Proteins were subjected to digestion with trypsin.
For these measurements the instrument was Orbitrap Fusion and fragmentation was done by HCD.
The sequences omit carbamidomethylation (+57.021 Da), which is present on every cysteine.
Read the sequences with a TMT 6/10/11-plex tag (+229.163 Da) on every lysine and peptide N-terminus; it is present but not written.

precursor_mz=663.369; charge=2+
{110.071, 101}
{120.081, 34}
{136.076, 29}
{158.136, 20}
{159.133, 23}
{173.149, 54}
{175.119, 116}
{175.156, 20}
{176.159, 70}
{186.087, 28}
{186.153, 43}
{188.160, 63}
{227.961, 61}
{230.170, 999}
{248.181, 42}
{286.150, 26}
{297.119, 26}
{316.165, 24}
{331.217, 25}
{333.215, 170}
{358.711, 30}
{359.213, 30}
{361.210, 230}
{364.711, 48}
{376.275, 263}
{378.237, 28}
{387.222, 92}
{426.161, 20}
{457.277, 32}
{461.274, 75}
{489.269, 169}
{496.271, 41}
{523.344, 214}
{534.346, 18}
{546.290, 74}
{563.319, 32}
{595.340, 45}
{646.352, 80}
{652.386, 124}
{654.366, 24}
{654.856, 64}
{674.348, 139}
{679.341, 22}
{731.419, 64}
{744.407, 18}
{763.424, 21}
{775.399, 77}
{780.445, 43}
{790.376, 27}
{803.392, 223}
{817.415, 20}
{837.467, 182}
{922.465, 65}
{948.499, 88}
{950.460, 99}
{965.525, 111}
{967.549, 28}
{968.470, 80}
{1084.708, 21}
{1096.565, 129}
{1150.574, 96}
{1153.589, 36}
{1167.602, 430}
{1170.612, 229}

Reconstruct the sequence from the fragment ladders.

Precursor record: m/z 663.369 | charge 2+ | neutral mass 1324.723 Da.

Stepping through the y ions from the C-terminus, beginning from water plus a proton (19.018):
y1 376.275: +357.257 = K(+229.16)
y2 523.344: +147.069 = F
y3 652.386: +129.042 = E
y4 780.445: +128.059 = Q
y5 837.467: +57.022 = G
y6 965.525: +128.058 = Q
Subtract the last y ion from the whole peptide (MH+): 360.21 = M with the terminal +229.16

b ions: N-terminus first, starting mass one proton (1.007):
b1 361.210: +360.203 = M with the terminal +229.16
b2 489.269: +128.059 = Q
b3 546.290: +57.021 = G
b4 674.348: +128.058 = Q
b5 803.392: +129.044 = E
b6 950.460: +147.068 = F
What is left from the last b ion to MH+ less water: 357.26 = K(+229.16)

With a calculated mass of 1324.722 Da, MQGQEFK is the matched peptide.

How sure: 99%
Assigned peaks: 376.28 -> y1, 523.34 -> y2, 652.39 -> y3, 780.45 -> y4, 837.47 -> y5, 965.53 -> y6, 361.21 -> b1, 489.27 -> b2, 546.29 -> b3, 674.35 -> b4, 803.39 -> b5, 950.46 -> b6, 763.42 -> y4-NH3, 948.50 -> y6-NH3, 333.22 -> a1, 461.27 -> a2, 646.35 -> a4, 775.40 -> a5, 922.47 -> a6, 654.37 -> precursor-H2O^2, 654.86 -> precursor-NH3^2, 120.08 -> imm F, 230.17 -> intact tag